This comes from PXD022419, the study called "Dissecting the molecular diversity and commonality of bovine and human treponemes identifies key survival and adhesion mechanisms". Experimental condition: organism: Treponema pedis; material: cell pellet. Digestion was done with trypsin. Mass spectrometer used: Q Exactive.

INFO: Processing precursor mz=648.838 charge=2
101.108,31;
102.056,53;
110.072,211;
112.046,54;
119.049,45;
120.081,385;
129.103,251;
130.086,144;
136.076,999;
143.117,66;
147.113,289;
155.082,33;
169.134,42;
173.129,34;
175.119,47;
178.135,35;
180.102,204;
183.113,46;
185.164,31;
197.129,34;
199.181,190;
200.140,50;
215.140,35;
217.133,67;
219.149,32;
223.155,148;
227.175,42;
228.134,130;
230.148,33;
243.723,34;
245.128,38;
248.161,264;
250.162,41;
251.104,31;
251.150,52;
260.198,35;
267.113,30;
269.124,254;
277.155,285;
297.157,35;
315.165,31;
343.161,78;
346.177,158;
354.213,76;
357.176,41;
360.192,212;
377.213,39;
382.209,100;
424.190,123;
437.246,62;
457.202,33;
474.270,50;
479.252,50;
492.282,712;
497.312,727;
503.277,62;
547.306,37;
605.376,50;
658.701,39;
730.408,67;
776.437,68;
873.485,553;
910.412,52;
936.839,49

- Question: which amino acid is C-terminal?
  Lysine (K)

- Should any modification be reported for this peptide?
  Yes, it has oxidation on M3.

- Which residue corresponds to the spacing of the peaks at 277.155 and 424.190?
  Subtraction gives 147.035, which matches the residue mass of methionine (M) with oxidation (147.035).

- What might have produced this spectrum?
  YLM(+15.99)PGNLPFTK (0.99)

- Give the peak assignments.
  y1 at 147.11, y2 at 248.16, y4 at 492.28, y7 at 776.44, y8 at 873.49, y8++ at 437.25, b2 at 277.16, b3 at 424.19, y1-H2O at 129.10, y1-NH3 at 130.09, y2-H2O at 230.15, y4-H2O at 474.27, b3-CH4SO at 360.19, int PG at 155.08, int NL-CO at 200.14, int PF-CO at 217.13, int NL at 228.13, int PF at 245.13, int PGN at 269.12, int PFT at 346.18, int PGNL at 382.21, imm K at 101.11, imm F at 120.08, imm Y at 136.08

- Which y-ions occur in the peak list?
  y1, y2, y4, y7 and y8.

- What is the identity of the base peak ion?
  Ion imm Y is the peak at m/z 136.076: the immonium ion of tyrosine.

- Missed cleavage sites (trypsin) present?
  Missed sites: 0.

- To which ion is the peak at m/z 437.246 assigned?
  mz=437.246; ion=y8++; description=the last 8 residues (PGNLPFTK), charge 2+